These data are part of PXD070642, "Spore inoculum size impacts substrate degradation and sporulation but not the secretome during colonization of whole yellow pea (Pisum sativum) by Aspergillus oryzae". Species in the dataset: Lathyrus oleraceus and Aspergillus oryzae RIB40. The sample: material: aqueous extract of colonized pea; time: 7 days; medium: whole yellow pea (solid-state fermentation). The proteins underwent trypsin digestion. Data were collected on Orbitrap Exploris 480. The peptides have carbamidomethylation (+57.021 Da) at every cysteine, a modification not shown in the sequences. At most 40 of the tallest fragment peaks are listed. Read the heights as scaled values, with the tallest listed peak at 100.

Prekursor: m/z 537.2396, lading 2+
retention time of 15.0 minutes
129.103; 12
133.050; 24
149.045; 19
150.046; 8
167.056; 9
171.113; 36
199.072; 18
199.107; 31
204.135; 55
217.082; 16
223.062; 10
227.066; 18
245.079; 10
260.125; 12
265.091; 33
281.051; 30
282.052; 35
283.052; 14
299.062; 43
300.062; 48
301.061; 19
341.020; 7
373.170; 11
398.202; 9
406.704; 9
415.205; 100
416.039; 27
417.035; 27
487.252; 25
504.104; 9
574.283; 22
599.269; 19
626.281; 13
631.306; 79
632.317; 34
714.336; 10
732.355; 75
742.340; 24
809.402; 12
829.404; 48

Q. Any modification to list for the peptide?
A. No, there is none to report.

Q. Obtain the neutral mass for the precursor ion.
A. It comes to 1072.465 Da, via (m/z − 1.00728) × 2.

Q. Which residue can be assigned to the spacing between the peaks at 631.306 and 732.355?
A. Gap of 101.049 observed, consistent with residue mass 101.048 for threonine (T).

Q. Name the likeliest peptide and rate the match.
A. EDPTGSAPDGK [99%]

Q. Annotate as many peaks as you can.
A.
* 129.103 = y1-H2O
* 171.113 = internal-PT-CO
* 199.107 = internal-PT
* 204.135 = y2
* 217.082 = a2
* 227.066 = b2-H2O
* 245.079 = b2
* 398.202 = y4-H2O
* 415.205 = y9 2+
* 487.252 = y5
* 574.283 = y6
* 631.306 = y7
* 714.336 = y8-H2O
* 732.355 = y8
* 829.404 = y9

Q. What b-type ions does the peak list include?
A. b2.

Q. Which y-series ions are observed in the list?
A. y2, y5, y6, y7, y8 and y9.

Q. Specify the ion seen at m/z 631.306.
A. m/z 631.306 = y7; the last 7 residues (GSAPDGK), charge 1+.